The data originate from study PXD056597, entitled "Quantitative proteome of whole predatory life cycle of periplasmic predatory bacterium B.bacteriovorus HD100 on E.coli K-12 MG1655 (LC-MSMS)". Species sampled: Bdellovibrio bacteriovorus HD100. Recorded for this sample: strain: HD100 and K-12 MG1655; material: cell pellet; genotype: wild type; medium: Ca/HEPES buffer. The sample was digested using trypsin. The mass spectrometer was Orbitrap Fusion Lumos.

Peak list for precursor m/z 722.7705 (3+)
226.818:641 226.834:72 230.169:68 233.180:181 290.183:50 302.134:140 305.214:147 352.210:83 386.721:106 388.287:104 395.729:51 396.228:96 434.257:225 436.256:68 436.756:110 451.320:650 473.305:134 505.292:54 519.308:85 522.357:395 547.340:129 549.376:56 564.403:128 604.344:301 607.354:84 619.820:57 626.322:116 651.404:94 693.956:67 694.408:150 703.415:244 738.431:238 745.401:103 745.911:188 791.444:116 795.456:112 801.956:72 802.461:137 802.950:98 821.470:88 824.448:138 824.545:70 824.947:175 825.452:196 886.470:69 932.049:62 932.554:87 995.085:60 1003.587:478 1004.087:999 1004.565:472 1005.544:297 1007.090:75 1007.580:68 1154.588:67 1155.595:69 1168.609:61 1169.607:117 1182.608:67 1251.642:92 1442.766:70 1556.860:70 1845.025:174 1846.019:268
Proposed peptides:
1) [TMTpro]-EAFEK[TMTpro]EFIIK[TMTpro] (strong)
Mods: a TMTpro tag on the N-terminus, a TMTpro tag on K5 and a TMTpro tag on K10
Elemental formula: C84[13C]21H167N15[15N]6O26
Calculated mass: 2165.2918 Da
Mass error: -1.0 ppm
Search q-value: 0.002
Observed mass: 2165.290 Da
Order not shown by the fragments: F3-K5
Annotation:
ion	m/z
y1	451.320
b1	434.257
intact tag	305.214
b8++ 13C	802.461
y2	564.403
b7++	745.401
b5++	607.354
b8++	801.956
y4	824.545
b2	505.292